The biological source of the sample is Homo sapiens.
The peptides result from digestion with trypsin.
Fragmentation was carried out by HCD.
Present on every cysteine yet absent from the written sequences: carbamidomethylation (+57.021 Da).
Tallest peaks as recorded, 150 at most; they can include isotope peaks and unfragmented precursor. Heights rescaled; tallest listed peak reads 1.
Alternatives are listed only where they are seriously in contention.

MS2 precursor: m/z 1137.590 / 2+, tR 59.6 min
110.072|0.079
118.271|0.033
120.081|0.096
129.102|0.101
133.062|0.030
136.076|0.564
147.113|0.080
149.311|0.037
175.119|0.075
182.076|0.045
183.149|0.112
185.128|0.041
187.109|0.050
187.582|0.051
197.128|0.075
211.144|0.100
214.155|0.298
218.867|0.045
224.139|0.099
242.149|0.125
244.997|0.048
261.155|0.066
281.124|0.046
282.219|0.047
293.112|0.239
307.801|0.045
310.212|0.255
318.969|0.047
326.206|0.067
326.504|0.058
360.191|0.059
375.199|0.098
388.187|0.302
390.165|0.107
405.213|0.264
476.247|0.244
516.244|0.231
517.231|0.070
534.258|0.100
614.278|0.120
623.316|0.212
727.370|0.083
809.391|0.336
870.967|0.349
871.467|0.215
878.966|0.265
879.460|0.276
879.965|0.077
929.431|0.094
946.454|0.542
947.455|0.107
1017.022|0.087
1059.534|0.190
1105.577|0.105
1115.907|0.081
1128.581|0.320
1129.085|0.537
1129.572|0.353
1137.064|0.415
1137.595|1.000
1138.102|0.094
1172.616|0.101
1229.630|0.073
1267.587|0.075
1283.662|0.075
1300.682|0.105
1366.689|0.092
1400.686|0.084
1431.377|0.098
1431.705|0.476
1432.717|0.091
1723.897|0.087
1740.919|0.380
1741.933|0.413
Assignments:
- H immonium, 110.072
- F immonium, 120.081
- y1-H2O, 129.102
- Y immonium, 136.076
- y1, 147.113
- int PL-CO, 183.149
- int PL, 211.144
- a2, 214.155
- b2-H2O, 224.139
- b2, 242.149
- y2, 261.155
- int YE, 293.112
- int PLV, 310.212
- y3, 375.199
- b3-NH3, 388.187
- int YEP, 390.165
- b3, 405.213
- y4, 476.247
- b4-H2O, 516.244
- b4-NH3, 517.231
- b4, 534.258
- b5-NH3, 614.278
- y5, 623.316
- b6-NH3, 727.370
- y6, 809.391
- y14(2+), 870.967
- y14(2+) iso1, 871.467
- y7-NH3, 929.431
- y7, 946.454
- y7 iso1, 947.455
- y16(2+), 1017.022
- y8, 1059.534
- p-H2O(2+), 1128.581
- p-NH3(2+), 1129.085
- p(2+), 1137.595
- p(2+) iso1, 1138.102
- y9, 1172.616
- y10-NH3, 1283.662
- y10, 1300.682
- y11, 1431.705
- y11 iso1, 1432.717
- y14-NH3, 1723.897
- y14, 1740.919
- y14 iso1, 1741.933
Ranked matches: {"QLYEPLVMQLIHWFTNNK": "confident, 99%"}
PTMs: none
Calculated monoisotopic mass: 2273.1667 Da
Explained intensity: 77%
Protein: DNA-dependent protein kinase catalytic subunit (PRKDC, P78527)
Position in protein: 982-999
Order taken from the database: Q1-L2, P5-V7